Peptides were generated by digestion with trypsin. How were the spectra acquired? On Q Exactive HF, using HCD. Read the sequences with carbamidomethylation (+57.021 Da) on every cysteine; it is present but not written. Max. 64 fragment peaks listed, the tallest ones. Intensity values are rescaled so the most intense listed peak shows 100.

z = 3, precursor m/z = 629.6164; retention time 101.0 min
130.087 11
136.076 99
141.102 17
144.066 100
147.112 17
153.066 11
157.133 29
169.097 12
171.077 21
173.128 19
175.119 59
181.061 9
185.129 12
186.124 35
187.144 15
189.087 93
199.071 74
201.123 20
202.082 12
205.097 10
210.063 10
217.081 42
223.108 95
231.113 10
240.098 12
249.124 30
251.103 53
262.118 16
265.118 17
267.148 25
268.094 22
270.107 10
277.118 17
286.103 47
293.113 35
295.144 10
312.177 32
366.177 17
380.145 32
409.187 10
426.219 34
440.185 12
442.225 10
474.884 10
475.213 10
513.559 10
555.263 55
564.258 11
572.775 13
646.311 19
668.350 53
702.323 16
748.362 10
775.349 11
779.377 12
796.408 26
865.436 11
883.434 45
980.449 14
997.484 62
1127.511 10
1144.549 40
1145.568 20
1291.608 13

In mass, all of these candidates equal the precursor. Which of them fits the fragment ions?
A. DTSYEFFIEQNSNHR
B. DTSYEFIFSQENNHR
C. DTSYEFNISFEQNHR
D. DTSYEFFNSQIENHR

The answer is D. Totals of matched b and y ions: 9 for A, 8 for B, 8 for C and 14 for D.

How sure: secure
Assignments: 136.08 [imm(Y)] | 175.12 [y1] | 189.09 [a2] | 199.07 [b2-H2O] | 202.08 [NS internal] | 205.10 [y3-NH3++] | 217.08 [b2] | 223.11 [SY-CO internal] | 249.12 [EF-CO internal] | 251.10 [SY internal] | 262.12 [FN internal] | 265.12 [YE-CO internal] | 267.15 [FF-CO internal] | 277.12 [EF internal] | 286.10 [b3-H2O] | 293.11 [YE internal] | 295.14 [FF internal] | 312.18 [y2] | 380.15 [SYE internal] | 409.19 [y3-NH3] | 426.22 [y3] | 442.23 [y7++] | 555.26 [y4] | 564.26 [y9-NH3++] | 572.78 [y9++] | 646.31 [y10++] | 668.35 [y5] | 702.32 [y11-NH3++] | 779.38 [y6-NH3] | 796.41 [y6] | 865.44 [y7-H2O] | 883.43 [y7] | 980.45 [y8-NH3] | 997.48 [y8] | 1127.51 [y9-NH3] | 1144.55 [y9] | 1291.61 [y10]